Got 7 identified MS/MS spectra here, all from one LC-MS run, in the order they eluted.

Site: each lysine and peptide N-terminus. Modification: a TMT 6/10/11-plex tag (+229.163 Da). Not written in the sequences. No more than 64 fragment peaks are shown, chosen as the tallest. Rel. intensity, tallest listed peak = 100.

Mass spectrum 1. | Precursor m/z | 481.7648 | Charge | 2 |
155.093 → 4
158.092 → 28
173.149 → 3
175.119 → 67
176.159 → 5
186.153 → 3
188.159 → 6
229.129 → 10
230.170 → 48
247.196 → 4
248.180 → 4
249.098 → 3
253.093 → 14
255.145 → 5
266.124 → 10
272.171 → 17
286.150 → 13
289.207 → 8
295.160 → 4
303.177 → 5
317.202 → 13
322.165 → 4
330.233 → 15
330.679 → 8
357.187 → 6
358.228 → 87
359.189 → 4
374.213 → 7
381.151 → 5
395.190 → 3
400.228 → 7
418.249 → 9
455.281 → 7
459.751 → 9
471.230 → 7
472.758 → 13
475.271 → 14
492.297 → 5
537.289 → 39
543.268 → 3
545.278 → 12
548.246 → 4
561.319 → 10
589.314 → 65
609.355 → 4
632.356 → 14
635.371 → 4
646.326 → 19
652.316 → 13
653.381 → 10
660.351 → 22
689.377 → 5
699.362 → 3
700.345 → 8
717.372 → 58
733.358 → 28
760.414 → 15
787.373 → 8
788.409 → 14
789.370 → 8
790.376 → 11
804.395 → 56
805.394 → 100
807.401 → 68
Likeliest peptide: STGNAGAR (confidence 99%)
From protein: Superoxide dismutase [Cu-Zn] (Sod1, P61851) | Measured neutral mass: 961.515 Da | Stretches of unproven order: none
Peak annotations:
155.093 → 4 "n/a"
158.092 → 28 "y1-NH3"
173.149 → 3 "n/a"
175.119 → 67 "y1"
176.159 → 5 "n/a"
186.153 → 3 "n/a"
188.159 → 6 "n/a"
229.129 → 10 "y2-NH3"
230.170 → 48 "whole tag"
247.196 → 4 "n/a"
248.180 → 4 "n/a"
249.098 → 3 "n/a"
253.093 → 14 "n/a"
255.145 → 5 "n/a"
266.124 → 10 "n/a"
272.171 → 17 "n/a"
286.150 → 13 "y3-NH3"
289.207 → 8 "a1"
295.160 → 4 "n/a"
303.177 → 5 "y3"
317.202 → 13 "b1"
322.165 → 4 "n/a"
330.233 → 15 "n/a"
330.679 → 8 "n/a"
357.187 → 6 "y4-NH3"
358.228 → 87 "n/a"
359.189 → 4 "n/a"
374.213 → 7 "y4"
381.151 → 5 "n/a"
395.190 → 3 "n/a"
400.228 → 7 "n/a"
418.249 → 9 "b2"
455.281 → 7 "n/a"
459.751 → 9 "n/a"
471.230 → 7 "y5-NH3"
472.758 → 13 "prec-H2O++"
475.271 → 14 "b3"
492.297 → 5 "n/a"
537.289 → 39 "n/a"
543.268 → 3 "n/a"
545.278 → 12 "y6"
548.246 → 4 "n/a"
561.319 → 10 "a4"
589.314 → 65 "b4"
609.355 → 4 "n/a"
632.356 → 14 "a5"
635.371 → 4 "n/a"
646.326 → 19 "y7"
652.316 → 13 "n/a"
653.381 → 10 "n/a"
660.351 → 22 "b5"
689.377 → 5 "a6"
699.362 → 3 "b6-H2O"
700.345 → 8 "b6-NH3"
717.372 → 58 "b6"
733.358 → 28 "n/a"
760.414 → 15 "a7"
787.373 → 8 "n/a"
788.409 → 14 "b7"
789.370 → 8 "n/a"
790.376 → 11 "n/a"
804.395 → 56 "n/a"
805.394 → 100 "n/a"
807.401 → 68 "n/a"

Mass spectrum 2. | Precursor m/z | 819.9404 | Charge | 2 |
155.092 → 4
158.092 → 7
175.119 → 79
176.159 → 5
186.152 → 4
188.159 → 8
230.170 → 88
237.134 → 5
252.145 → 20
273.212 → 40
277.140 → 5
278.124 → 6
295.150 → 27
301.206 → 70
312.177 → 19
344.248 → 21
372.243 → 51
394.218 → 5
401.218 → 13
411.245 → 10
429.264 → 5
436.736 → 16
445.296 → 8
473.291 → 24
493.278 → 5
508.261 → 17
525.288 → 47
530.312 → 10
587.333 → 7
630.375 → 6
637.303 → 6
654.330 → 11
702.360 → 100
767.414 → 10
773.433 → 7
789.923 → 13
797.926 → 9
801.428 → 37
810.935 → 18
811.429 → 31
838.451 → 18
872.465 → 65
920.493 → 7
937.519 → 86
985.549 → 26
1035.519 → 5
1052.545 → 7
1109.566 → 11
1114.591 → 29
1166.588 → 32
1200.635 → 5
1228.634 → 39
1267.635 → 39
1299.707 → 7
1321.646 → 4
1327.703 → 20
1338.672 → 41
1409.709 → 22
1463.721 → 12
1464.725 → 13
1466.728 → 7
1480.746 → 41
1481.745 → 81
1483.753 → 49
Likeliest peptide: AATGGDVALENVHR (confidence 99%)
From protein: Anamorsin homolog (CIAPIN1, Q9V3Y2) | Measured neutral mass: 1637.866 Da | Stretches of unproven order: none
Peak annotations:
155.092 → 4 "n/a"
158.092 → 7 "y1-NH3"
175.119 → 79 "y1"
176.159 → 5 "n/a"
186.152 → 4 "n/a"
188.159 → 8 "n/a"
230.170 → 88 "whole tag"
237.134 → 5 "VH internal"
252.145 → 20 "n/a"
273.212 → 40 "a1"
277.140 → 5 "n/a"
278.124 → 6 "n/a"
295.150 → 27 "y2-NH3"
301.206 → 70 "b1"
312.177 → 19 "y2"
344.248 → 21 "a2"
372.243 → 51 "b2"
394.218 → 5 "y3-NH3"
401.218 → 13 "n/a"
411.245 → 10 "y3"
429.264 → 5 "n/a"
436.736 → 16 "n/a"
445.296 → 8 "a3"
473.291 → 24 "b3"
493.278 → 5 "n/a"
508.261 → 17 "y4-NH3"
525.288 → 47 "y4"
530.312 → 10 "b4"
587.333 → 7 "b5"
630.375 → 6 "n/a"
637.303 → 6 "y5-NH3"
654.330 → 11 "y5"
702.360 → 100 "b6"
767.414 → 10 "y6"
773.433 → 7 "a7"
789.923 → 13 "n/a"
797.926 → 9 "n/a"
801.428 → 37 "b7"
810.935 → 18 "prec-H2O++"
811.429 → 31 "prec-NH3++"
838.451 → 18 "y7"
872.465 → 65 "b8"
920.493 → 7 "y8-NH3"
937.519 → 86 "y8"
985.549 → 26 "b9"
1035.519 → 5 "y9-NH3"
1052.545 → 7 "y9"
1109.566 → 11 "y10"
1114.591 → 29 "b10"
1166.588 → 32 "y11"
1200.635 → 5 "a11"
1228.634 → 39 "b11"
1267.635 → 39 "y12"
1299.707 → 7 "a12"
1321.646 → 4 "y13-NH3"
1327.703 → 20 "b12"
1338.672 → 41 "y13"
1409.709 → 22 "n/a"
1463.721 → 12 "n/a"
1464.725 → 13 "n/a"
1466.728 → 7 "n/a"
1480.746 → 41 "n/a"
1481.745 → 81 "n/a"
1483.753 → 49 "n/a"

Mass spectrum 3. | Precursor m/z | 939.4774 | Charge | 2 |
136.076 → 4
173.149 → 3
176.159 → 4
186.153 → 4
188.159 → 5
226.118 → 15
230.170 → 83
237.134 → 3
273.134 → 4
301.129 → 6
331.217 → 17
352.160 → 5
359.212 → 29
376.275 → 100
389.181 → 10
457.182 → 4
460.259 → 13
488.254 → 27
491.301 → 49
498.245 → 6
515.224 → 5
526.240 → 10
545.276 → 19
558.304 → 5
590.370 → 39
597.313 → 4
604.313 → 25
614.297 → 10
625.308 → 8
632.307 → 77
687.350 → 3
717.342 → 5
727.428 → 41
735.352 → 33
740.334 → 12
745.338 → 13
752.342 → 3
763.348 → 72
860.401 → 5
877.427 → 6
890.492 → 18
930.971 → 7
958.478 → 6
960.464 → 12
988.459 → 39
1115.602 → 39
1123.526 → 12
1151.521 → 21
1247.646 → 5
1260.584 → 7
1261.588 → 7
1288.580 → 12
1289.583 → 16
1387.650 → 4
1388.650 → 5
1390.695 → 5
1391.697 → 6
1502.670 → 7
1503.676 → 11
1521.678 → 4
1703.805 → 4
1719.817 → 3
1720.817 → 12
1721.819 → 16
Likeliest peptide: EEGSMPQYHVDK (confidence 99%)
From protein: Proline dehydrogenase 1, mitochondrial (slgA, Q04499) | Measured neutral mass: 1876.940 Da | Stretches of unproven order: none
Peak annotations:
136.076 → 4 "imm(Y)"
173.149 → 3 "n/a"
176.159 → 4 "n/a"
186.153 → 4 "n/a"
188.159 → 5 "n/a"
226.118 → 15 "PQ internal"
230.170 → 83 "whole tag"
237.134 → 3 "HV internal"
273.134 → 4 "YH-CO internal"
301.129 → 6 "YH internal"
331.217 → 17 "a1"
352.160 → 5 "HVD internal"
359.212 → 29 "b1"
376.275 → 100 "y1"
389.181 → 10 "PQY internal"
457.182 → 4 "n/a"
460.259 → 13 "a2"
488.254 → 27 "b2"
491.301 → 49 "y2"
498.245 → 6 "n/a"
515.224 → 5 "YHVD internal"
526.240 → 10 "PQYH internal"
545.276 → 19 "b3"
558.304 → 5 "y7++"
590.370 → 39 "y3"
597.313 → 4 "n/a"
604.313 → 25 "a4"
614.297 → 10 "b4-H2O"
625.308 → 8 "PQYHV internal"
632.307 → 77 "b4"
687.350 → 3 "n/a"
717.342 → 5 "n/a"
727.428 → 41 "y4"
735.352 → 33 "a5"
740.334 → 12 "PQYHVD internal"
745.338 → 13 "b5-H2O"
752.342 → 3 "n/a"
763.348 → 72 "b5"
860.401 → 5 "b6"
877.427 → 6 "n/a"
890.492 → 18 "y5"
930.971 → 7 "n/a"
958.478 → 6 "n/a"
960.464 → 12 "a7"
988.459 → 39 "b7"
1115.602 → 39 "y7"
1123.526 → 12 "a8"
1151.521 → 21 "b8"
1247.646 → 5 "n/a"
1260.584 → 7 "a9"
1261.588 → 7 "a9 isotope"
1288.580 → 12 "b9"
1289.583 → 16 "b9 isotope"
1387.650 → 4 "b10"
1388.650 → 5 "b10 isotope"
1390.695 → 5 "y10"
1391.697 → 6 "y10 isotope"
1502.670 → 7 "b11"
1503.676 → 11 "b11 isotope"
1521.678 → 4 "n/a"
1703.805 → 4 "n/a"
1719.817 → 3 "n/a"
1720.817 → 12 "n/a"
1721.819 → 16 "n/a"

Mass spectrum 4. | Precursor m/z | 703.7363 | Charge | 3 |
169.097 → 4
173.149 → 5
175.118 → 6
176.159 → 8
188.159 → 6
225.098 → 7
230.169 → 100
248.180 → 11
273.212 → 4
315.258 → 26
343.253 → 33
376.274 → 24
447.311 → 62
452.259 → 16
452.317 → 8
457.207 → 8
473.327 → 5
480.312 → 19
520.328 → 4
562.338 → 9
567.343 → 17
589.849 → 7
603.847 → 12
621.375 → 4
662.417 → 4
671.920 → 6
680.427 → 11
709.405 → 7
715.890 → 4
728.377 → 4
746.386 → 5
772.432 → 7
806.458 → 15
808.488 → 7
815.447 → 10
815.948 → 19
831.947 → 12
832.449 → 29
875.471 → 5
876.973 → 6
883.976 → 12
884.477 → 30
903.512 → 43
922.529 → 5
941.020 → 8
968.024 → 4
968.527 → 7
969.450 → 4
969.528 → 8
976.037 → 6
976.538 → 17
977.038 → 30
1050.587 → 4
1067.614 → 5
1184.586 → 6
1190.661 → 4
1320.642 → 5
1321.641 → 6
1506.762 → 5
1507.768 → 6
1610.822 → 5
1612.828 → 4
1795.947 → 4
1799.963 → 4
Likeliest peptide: LHSIQNQRPPFDAK (confidence 99%)
Measured neutral mass: 2108.187 Da | Stretches of unproven order: none
Peak annotations:
169.097 → 4 "n/a"
173.149 → 5 "n/a"
175.118 → 6 "n/a"
176.159 → 8 "n/a"
188.159 → 6 "n/a"
225.098 → 7 "HS internal"
230.169 → 100 "whole tag"
248.180 → 11 "n/a"
273.212 → 4 "n/a"
315.258 → 26 "a1"
343.253 → 33 "b1"
376.274 → 24 "y1"
447.311 → 62 "y2"
452.259 → 16 "y6++"
452.317 → 8 "a2"
457.207 → 8 "PPFD internal"
473.327 → 5 "n/a"
480.312 → 19 "b2"
520.328 → 4 "n/a"
562.338 → 9 "y3"
567.343 → 17 "b3"
589.849 → 7 "n/a"
603.847 → 12 "b8++"
621.375 → 4 "n/a"
662.417 → 4 "b4-H2O"
671.920 → 6 "n/a"
680.427 → 11 "b4"
709.405 → 7 "y4"
715.890 → 4 "n/a"
728.377 → 4 "n/a"
746.386 → 5 "n/a"
772.432 → 7 "n/a"
806.458 → 15 "y5"
808.488 → 7 "b5"
815.447 → 10 "y12++"
815.948 → 19 "y12++ isotope"
831.947 → 12 "b12++"
832.449 → 29 "n/a"
875.471 → 5 "y13-NH3++"
876.973 → 6 "n/a"
883.976 → 12 "y13++"
884.477 → 30 "n/a"
903.512 → 43 "y6"
922.529 → 5 "b6"
941.020 → 8 "n/a"
968.024 → 4 "n/a"
968.527 → 7 "n/a"
969.450 → 4 "n/a"
969.528 → 8 "n/a"
976.037 → 6 "n/a"
976.538 → 17 "n/a"
977.038 → 30 "n/a"
1050.587 → 4 "b7"
1067.614 → 5 "n/a"
1184.586 → 6 "n/a"
1190.661 → 4 "n/a"
1320.642 → 5 "n/a"
1321.641 → 6 "n/a"
1506.762 → 5 "n/a"
1507.768 → 6 "n/a"
1610.822 → 5 "n/a"
1612.828 → 4 "n/a"
1795.947 → 4 "n/a"
1799.963 → 4 "n/a"

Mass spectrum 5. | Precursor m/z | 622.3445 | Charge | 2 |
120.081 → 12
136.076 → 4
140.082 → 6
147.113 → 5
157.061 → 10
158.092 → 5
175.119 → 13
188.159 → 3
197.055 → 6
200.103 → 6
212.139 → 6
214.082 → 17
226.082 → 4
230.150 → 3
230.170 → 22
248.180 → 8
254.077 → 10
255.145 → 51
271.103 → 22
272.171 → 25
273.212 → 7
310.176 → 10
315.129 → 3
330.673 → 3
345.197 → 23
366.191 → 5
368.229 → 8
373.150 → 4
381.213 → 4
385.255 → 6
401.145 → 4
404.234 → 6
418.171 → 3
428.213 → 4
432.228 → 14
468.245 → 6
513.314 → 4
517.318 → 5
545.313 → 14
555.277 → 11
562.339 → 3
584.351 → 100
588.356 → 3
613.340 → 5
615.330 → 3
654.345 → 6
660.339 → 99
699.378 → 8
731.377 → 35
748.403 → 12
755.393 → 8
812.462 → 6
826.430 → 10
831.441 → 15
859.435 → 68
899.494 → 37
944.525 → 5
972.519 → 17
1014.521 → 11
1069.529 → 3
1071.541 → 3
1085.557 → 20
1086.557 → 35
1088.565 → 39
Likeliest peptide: DSLDAQLPR (confidence 99%)
Measured neutral mass: 1242.674 Da | Stretches of unproven order: none
Peak annotations:
120.081 → 12 "n/a"
136.076 → 4 "n/a"
140.082 → 6 "n/a"
147.113 → 5 "n/a"
157.061 → 10 "n/a"
158.092 → 5 "y1-NH3"
175.119 → 13 "y1"
188.159 → 3 "n/a"
197.055 → 6 "n/a"
200.103 → 6 "AQ internal"
212.139 → 6 "n/a"
214.082 → 17 "n/a"
226.082 → 4 "n/a"
230.150 → 3 "n/a"
230.170 → 22 "whole tag"
248.180 → 8 "n/a"
254.077 → 10 "n/a"
255.145 → 51 "y2-NH3"
271.103 → 22 "n/a"
272.171 → 25 "y2"
273.212 → 7 "n/a"
310.176 → 10 "n/a"
315.129 → 3 "DAQ internal"
330.673 → 3 "n/a"
345.197 → 23 "b1"
366.191 → 5 "n/a"
368.229 → 8 "y3-NH3"
373.150 → 4 "n/a"
381.213 → 4 "n/a"
385.255 → 6 "y3"
401.145 → 4 "n/a"
404.234 → 6 "a2"
418.171 → 3 "n/a"
428.213 → 4 "LDAQ internal"
432.228 → 14 "b2"
468.245 → 6 "n/a"
513.314 → 4 "y4"
517.318 → 5 "a3"
545.313 → 14 "b3"
555.277 → 11 "n/a"
562.339 → 3 "n/a"
584.351 → 100 "y5"
588.356 → 3 "n/a"
613.340 → 5 "prec-H2O++"
615.330 → 3 "n/a"
654.345 → 6 "n/a"
660.339 → 99 "b4"
699.378 → 8 "y6"
731.377 → 35 "b5"
748.403 → 12 "n/a"
755.393 → 8 "n/a"
812.462 → 6 "y7"
826.430 → 10 "n/a"
831.441 → 15 "a6"
859.435 → 68 "b6"
899.494 → 37 "y8"
944.525 → 5 "a7"
972.519 → 17 "b7"
1014.521 → 11 "n/a"
1069.529 → 3 "n/a"
1071.541 → 3 "n/a"
1085.557 → 20 "n/a"
1086.557 → 35 "n/a"
1088.565 → 39 "n/a"

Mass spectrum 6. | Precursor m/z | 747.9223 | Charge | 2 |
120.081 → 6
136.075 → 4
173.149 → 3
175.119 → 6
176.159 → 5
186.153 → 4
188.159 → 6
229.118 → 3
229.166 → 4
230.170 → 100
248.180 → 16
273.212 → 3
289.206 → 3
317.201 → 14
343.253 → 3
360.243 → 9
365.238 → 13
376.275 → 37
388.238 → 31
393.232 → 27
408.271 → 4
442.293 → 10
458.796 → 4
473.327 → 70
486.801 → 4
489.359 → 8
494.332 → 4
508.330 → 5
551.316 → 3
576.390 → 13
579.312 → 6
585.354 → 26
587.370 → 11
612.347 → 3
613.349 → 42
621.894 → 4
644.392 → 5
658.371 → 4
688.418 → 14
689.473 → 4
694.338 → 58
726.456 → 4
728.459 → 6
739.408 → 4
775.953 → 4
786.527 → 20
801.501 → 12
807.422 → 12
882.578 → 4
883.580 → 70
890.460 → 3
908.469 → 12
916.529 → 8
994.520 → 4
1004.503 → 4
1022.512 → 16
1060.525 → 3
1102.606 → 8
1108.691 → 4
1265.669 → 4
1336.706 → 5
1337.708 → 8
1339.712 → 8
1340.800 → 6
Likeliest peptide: YWDITNPK (confidence 99%)
From protein: non-specific serine/threonine protein kinase (Vps15, Q9VHH2) | Measured neutral mass: 1493.830 Da | Stretches of unproven order: none
Peak annotations:
120.081 → 6 "n/a"
136.075 → 4 "imm(Y)"
173.149 → 3 "n/a"
175.119 → 6 "n/a"
176.159 → 5 "n/a"
186.153 → 4 "n/a"
188.159 → 6 "n/a"
229.118 → 3 "n/a"
229.166 → 4 "n/a"
230.170 → 100 "whole tag"
248.180 → 16 "n/a"
273.212 → 3 "n/a"
289.206 → 3 "n/a"
317.201 → 14 "n/a"
343.253 → 3 "n/a"
360.243 → 9 "n/a"
365.238 → 13 "a1"
376.275 → 37 "y1"
388.238 → 31 "n/a"
393.232 → 27 "b1"
408.271 → 4 "n/a"
442.293 → 10 "n/a"
458.796 → 4 "n/a"
473.327 → 70 "y2"
486.801 → 4 "n/a"
489.359 → 8 "n/a"
494.332 → 4 "n/a"
508.330 → 5 "n/a"
551.316 → 3 "a2"
576.390 → 13 "n/a"
579.312 → 6 "b2"
585.354 → 26 "n/a"
587.370 → 11 "y3"
612.347 → 3 "n/a"
613.349 → 42 "n/a"
621.894 → 4 "n/a"
644.392 → 5 "n/a"
658.371 → 4 "n/a"
688.418 → 14 "y4"
689.473 → 4 "n/a"
694.338 → 58 "b3"
726.456 → 4 "n/a"
728.459 → 6 "n/a"
739.408 → 4 "prec-NH3++"
775.953 → 4 "n/a"
786.527 → 20 "n/a"
801.501 → 12 "y5"
807.422 → 12 "b4"
882.578 → 4 "n/a"
883.580 → 70 "n/a"
890.460 → 3 "b5-H2O"
908.469 → 12 "b5"
916.529 → 8 "y6"
994.520 → 4 "a6"
1004.503 → 4 "b6-H2O"
1022.512 → 16 "b6"
1060.525 → 3 "n/a"
1102.606 → 8 "y7"
1108.691 → 4 "n/a"
1265.669 → 4 "n/a"
1336.706 → 5 "n/a"
1337.708 → 8 "n/a"
1339.712 → 8 "n/a"
1340.800 → 6 "n/a"

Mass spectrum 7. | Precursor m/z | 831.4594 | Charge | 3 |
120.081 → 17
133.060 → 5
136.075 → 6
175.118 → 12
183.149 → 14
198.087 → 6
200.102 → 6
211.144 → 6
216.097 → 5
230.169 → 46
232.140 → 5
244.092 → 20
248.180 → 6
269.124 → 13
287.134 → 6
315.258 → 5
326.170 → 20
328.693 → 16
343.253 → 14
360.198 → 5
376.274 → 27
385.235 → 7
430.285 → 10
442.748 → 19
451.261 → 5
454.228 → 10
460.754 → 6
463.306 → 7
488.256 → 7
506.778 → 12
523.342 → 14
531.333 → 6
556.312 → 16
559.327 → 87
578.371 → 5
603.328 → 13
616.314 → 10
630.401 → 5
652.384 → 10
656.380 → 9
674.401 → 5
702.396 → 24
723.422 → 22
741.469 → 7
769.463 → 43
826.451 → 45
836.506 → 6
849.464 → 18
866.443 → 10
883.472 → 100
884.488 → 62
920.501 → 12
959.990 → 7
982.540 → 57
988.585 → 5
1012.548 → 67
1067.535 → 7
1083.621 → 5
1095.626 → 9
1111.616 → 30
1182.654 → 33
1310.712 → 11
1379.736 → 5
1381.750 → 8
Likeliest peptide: LSEPLDQVAQSLVGPLQQQGR (confidence 99%)
Measured neutral mass: 2491.356 Da | Stretches of unproven order: P15-L16
Peak annotations:
120.081 → 17 "n/a"
133.060 → 5 "n/a"
136.075 → 6 "n/a"
175.118 → 12 "y1"
183.149 → 14 "PL-CO internal"
198.087 → 6 "QS-H2O internal"
200.102 → 6 "AQ internal"
211.144 → 6 "PL internal"
216.097 → 5 "QS internal"
230.169 → 46 "whole tag"
232.140 → 5 "y2"
244.092 → 20 "DQ internal"
248.180 → 6 "n/a"
269.124 → 13 "AQS-H2O internal"
287.134 → 6 "AQS internal"
315.258 → 5 "a1"
326.170 → 20 "PLD internal"
328.693 → 16 "n/a"
343.253 → 14 "b1"
360.198 → 5 "y3"
376.274 → 27 "n/a"
385.235 → 7 "n/a"
430.285 → 10 "b2"
442.748 → 19 "n/a"
451.261 → 5 "n/a"
454.228 → 10 "PLDQ internal"
460.754 → 6 "n/a"
463.306 → 7 "n/a"
488.256 → 7 "y4"
506.778 → 12 "n/a"
523.342 → 14 "n/a"
531.333 → 6 "a3"
556.312 → 16 "n/a"
559.327 → 87 "b3"
578.371 → 5 "n/a"
603.328 → 13 "n/a"
616.314 → 10 "y5"
630.401 → 5 "n/a"
652.384 → 10 "n/a"
656.380 → 9 "b4"
674.401 → 5 "n/a"
702.396 → 24 "n/a"
723.422 → 22 "n/a"
741.469 → 7 "a5"
769.463 → 43 "b5"
826.451 → 45 "y7"
836.506 → 6 "n/a"
849.464 → 18 "n/a"
866.443 → 10 "y8-NH3"
883.472 → 100 "y8"
884.488 → 62 "b6"
920.501 → 12 "n/a"
959.990 → 7 "n/a"
982.540 → 57 "y9"
988.585 → 5 "n/a"
1012.548 → 67 "b7"
1067.535 → 7 "n/a"
1083.621 → 5 "a8"
1095.626 → 9 "y10"
1111.616 → 30 "b8"
1182.654 → 33 "b9"
1310.712 → 11 "b10"
1379.736 → 5 "b11-H2O"
1381.750 → 8 "y13"

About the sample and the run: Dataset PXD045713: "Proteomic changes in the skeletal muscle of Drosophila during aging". Source organism: Drosophila melanogaster. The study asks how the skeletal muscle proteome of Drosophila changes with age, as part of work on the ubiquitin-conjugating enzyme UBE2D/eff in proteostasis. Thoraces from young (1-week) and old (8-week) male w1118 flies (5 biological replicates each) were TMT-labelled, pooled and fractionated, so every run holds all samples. Thoraces (50 per sample) homogenised in 8 M urea, LysC/trypsin digestion, TMT 10-plex labelling, pooled, basic pH reverse-phase fractionation, acidic pH C18 nanoLC-MS/MS on Orbitrap Fusion, data-dependent HCD. Experimental condition: run type: fraction series; strain: w1118; material: thorax (skeletal muscle), male; mixed conditions: age 1 week and 8 weeks; fraction: 3. Proteins were cut into peptides with trypsin. How were the spectra acquired? On Orbitrap Fusion, using HCD.